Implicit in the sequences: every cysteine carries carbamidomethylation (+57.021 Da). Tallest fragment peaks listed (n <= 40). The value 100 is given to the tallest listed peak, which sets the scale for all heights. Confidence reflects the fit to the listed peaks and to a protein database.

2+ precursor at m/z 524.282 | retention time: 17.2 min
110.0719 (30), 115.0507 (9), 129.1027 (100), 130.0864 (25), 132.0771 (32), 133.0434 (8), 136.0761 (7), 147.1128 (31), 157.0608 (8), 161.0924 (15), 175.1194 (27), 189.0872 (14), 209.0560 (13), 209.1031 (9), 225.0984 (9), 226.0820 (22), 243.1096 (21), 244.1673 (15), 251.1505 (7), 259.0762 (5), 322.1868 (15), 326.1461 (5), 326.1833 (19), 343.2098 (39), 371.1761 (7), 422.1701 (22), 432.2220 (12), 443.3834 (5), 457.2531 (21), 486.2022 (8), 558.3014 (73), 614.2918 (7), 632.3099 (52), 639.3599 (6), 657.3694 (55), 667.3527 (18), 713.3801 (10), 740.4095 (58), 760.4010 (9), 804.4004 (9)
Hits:
1) TSVKPICDK [very strong, 99%]
Mods: only the fixed ones | Molecular formula: C44H78N12O15S | Theoretical neutral mass: 1046.5430 Da | Bond coverage: 5 of 8 | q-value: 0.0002 | Order not fixed by the main ion series: T1-S2, P5-I6, C7-D8
Explained peaks: 129.1027 -> y1-H2O, 130.0864 -> y1-NH3, 133.0434 -> imm. C(cam), 147.1128 -> y1, 161.0924 -> a2, 189.0872 -> b2, 371.1761 -> internal PIC, 422.1701 -> y3, 486.2022 -> internal PICD, 614.2918 -> y5-H2O, 632.3099 -> y5, 760.4010 -> y6
Likely also present: NQM(ox)VTNPAR (2+, m/z 523.76): 175.1194 -> y1, 243.1096 -> b2, 343.2098 -> y3, 457.2531 -> y4, 558.3014 -> y5, 657.3694 -> y6, 804.4004 -> y7

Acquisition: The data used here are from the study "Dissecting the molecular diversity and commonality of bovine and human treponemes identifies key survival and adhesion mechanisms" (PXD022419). Sample conditions: material: cell pellet. Digest: trypsin. The peptides were measured on Q Exactive.